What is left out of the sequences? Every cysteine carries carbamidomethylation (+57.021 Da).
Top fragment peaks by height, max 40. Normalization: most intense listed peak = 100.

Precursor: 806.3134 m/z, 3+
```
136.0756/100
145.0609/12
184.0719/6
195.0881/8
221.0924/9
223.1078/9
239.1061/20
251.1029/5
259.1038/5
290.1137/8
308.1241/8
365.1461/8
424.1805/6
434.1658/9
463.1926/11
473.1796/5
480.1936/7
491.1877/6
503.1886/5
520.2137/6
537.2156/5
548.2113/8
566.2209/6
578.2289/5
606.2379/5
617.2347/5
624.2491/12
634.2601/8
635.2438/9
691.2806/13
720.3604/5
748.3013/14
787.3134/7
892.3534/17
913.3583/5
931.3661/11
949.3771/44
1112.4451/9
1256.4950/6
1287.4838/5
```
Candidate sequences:
- GSYGSGGSSYGSGGGSYGSGGGGGGHGSY (confidence 0.90)
PTMs: none; Precursor error: -1.7 ppm; Backbone bonds with an ion: 13 of 28; From protein: Keratin, type II cytoskeletal 1 (KRT1, P04264); Location: 550-578; Measured neutral mass: 2415.918 Da; Cleavage: one end was not made by the enzyme
Ion assignments:
| m/z | ion |
|---|---|
| 463.1926 | y_4 |
| 520.2137 | y_5 |
| 634.2601 | y_7 |
| 691.2806 | y_8 |
| 748.3013 | y_9 |
| 892.3534 | y_11 |
| 949.3771 | y_12 |
| 1112.4451 | y_13 |
| 1256.4950 | y_15 |
| 145.0609 | b_2 |
| 308.1241 | b_3 |
| 365.1461 | b_4 |
| 566.2209 | b_7 |
| 251.1029 | y_2-18 |
| 787.3134 | y_10-18 |
| 931.3661 | y_12-18 |
| 290.1137 | b_3-18 |
| 434.1658 | b_5-18 |
| 491.1877 | b_6-18 |
| 548.2113 | b_7-18 |
| 635.2438 | b_8-18 |
| 1287.4838 | b_16-18 |
| 195.0881 | internal-GH |
| 221.0924 | internal-YG |
| 259.1038 | internal-GSGG |
| 136.0756 | imm. Y |

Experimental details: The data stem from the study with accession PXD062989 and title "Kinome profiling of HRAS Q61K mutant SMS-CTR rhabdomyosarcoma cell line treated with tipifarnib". Species of origin: Homo sapiens. Conditions of this sample: strain: SMS-CTR; material: rhabdomyosarcoma cell line; genotype: HRAS Q61K mutant; extract: multiplexed kinase inhibitor bead enrichment. The peptides come from proteins digested with trypsin. Data were collected with HCD fragmentation on Q Exactive HF.